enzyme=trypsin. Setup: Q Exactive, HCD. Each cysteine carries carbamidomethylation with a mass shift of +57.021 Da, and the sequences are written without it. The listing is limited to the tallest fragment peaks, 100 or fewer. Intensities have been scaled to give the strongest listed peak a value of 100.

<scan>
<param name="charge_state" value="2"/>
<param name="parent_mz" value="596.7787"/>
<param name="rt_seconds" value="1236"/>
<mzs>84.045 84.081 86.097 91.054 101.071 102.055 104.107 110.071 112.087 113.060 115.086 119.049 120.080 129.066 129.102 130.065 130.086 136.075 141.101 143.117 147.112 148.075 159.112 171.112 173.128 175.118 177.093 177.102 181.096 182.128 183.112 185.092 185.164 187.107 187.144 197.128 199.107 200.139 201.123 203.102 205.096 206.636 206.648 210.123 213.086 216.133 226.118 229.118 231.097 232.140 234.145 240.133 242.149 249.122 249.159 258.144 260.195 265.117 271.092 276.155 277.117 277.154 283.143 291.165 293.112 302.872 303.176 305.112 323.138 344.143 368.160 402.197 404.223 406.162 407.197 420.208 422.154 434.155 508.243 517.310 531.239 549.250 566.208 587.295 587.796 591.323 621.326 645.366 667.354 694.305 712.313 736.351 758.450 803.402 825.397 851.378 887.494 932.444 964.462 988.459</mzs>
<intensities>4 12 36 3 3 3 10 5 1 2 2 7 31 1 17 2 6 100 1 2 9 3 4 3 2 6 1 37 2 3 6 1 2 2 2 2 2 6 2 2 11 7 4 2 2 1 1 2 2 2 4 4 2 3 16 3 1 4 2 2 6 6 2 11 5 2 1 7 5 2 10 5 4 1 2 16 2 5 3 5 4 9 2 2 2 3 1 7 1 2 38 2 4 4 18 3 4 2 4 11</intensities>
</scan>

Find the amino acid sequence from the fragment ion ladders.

Neutral mass 1191.543 Da (precursor m/z 596.7787, 2+).

y ladder, starting at 19.018 for water plus a proton, read from the C-terminus:
y1 147.112: +128.094 = K
y2 234.145: +87.033 = S
y3 291.165: +57.020 = G
y4 420.208: +129.043 = E
y5 549.250: +129.042 = perhaps E
y6 712.313: +163.063 = Y
y7 825.397: +113.084 = L/I
y8 988.459: +163.062 = Y
Subtract the last y ion from the whole peptide (MH+): 204.09 = a gap (could be F + G, in either order)

Series: b; read from: N-terminus; start: a proton (1.007):
b2 205.096: +204.089 = a gap (could be F + G, in either order)
b3 368.160: +163.064 = Y

Partial sequence: [204.089 Da]YLY[129.042 Da]EGSK. Leu and Ile weigh the same, so both are written L.

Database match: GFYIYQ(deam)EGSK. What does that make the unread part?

Gap 204.089 -> GF (204.090)
Gap 129.042 -> Q(deam) (129.043)
Total: 1191.545 Da calculated, 1191.543 Da from the precursor.

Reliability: confident, 99%
Identified fragments: 84.045 -> imm E-H2O, 84.081 -> imm K-NH3, 86.097 -> imm L/I, 102.055 -> imm E, 120.080 -> imm F, 129.102 -> y1-H2O, 130.086 -> y1-NH3, 136.075 -> imm Y, 147.112 -> y1, 177.102 -> a2, 205.096 -> b2, 216.133 -> y2-H2O, 234.145 -> y2, 249.159 -> internal-YI-CO, 265.117 -> internal-YQ(deam)-CO, 277.154 -> internal-YI, 291.165 -> y3, 293.112 -> internal-YQ(deam), 368.160 -> b3, 402.197 -> y4-H2O, 420.208 -> y4, 422.154 -> internal-YQ(deam)E, 531.239 -> y5-H2O, 549.250 -> y5, 694.305 -> y6-H2O, 712.313 -> y6, 825.397 -> y7, 988.459 -> y8